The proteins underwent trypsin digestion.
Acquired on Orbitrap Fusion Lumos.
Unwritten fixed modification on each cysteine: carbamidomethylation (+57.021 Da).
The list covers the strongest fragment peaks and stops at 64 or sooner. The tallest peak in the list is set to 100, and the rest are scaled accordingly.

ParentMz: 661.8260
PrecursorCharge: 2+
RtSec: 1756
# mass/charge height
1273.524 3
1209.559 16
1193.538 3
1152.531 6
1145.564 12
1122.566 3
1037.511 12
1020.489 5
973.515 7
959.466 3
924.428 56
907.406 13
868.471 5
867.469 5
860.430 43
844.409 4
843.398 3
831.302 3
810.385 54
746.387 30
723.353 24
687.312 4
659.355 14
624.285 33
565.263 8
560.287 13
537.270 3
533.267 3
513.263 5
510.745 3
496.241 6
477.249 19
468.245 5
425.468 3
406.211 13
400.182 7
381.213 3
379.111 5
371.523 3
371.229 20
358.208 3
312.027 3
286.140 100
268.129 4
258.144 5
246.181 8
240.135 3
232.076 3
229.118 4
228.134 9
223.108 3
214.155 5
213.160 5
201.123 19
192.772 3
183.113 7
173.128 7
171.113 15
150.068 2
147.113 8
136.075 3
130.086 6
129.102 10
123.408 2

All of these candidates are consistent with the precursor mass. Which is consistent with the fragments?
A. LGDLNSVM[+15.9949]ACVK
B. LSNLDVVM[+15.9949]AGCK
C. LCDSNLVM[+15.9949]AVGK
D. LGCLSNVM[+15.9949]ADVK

Option A: LGDLNSVM[+15.9949]ACVK. Matched b and y ions by option: 14 for A, 3 for B, 2 for C and 5 for D.

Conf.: 0.99
Annotated peaks: 129.102 y1-H2O, 130.086 y1-NH3, 147.113 y1, 171.113 b2, 201.123 internal DL-CO, 228.134 internal LN, 229.118 internal DL, 232.076 internal AC, 246.181 y2, 258.144 a3, 268.129 b3-H2O, 286.140 b3, 379.111 internal M[+15.9949]AC, 381.213 b4-H2O, 400.182 internal GDLN, 406.211 y3, 477.249 y4, 496.241 b5-NH3, 510.745 y9-NH3++, 513.263 b5, 560.287 y5-CH4SO, 624.285 y5, 659.355 y6-CH4SO, 723.353 y6, 746.387 y7-CH4SO, 810.385 y7, 860.430 y8-CH4SO, 907.406 y8-NH3, 924.428 y8, 973.515 y9-CH4SO, 1020.489 y9-NH3, 1037.511 y9, 1145.564 y11-CH4SO, 1152.531 y10, 1209.559 y11